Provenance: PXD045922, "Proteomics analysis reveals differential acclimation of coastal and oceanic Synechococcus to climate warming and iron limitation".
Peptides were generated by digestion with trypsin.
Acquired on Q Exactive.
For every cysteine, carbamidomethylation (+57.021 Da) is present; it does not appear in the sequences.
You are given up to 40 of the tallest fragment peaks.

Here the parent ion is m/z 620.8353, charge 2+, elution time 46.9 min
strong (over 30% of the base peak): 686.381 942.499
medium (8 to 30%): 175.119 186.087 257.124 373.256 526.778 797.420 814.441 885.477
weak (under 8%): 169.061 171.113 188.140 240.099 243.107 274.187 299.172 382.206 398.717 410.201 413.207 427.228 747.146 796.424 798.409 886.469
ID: LGQGAQPTDVVR, probability 99%
Modifications: none
Monoisotopic mass: 1239.6571 Da
Explained intensity: 90%
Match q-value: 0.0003
Precursor neutral mass: 1239.656 Da
Order not shown by the fragments: L1-G2, P7-D9
Peak annotations: 686.381 -> y6 | 942.499 -> y9 | 373.256 -> y3 | 814.441 -> y7 | 797.420 -> y7-NH3 | 186.087 -> internal GQ | 257.124 -> internal QGA | 885.477 -> y8 | 175.119 -> y1 | 526.778 -> y10-H2O++ | 299.172 -> b3 | 796.424 -> y7-H2O | 171.113 -> b2 | 427.228 -> b5 | 274.187 -> y2 | 410.201 -> b5-NH3 | 398.717 -> y7-H2O++ | 243.107 -> internal GQG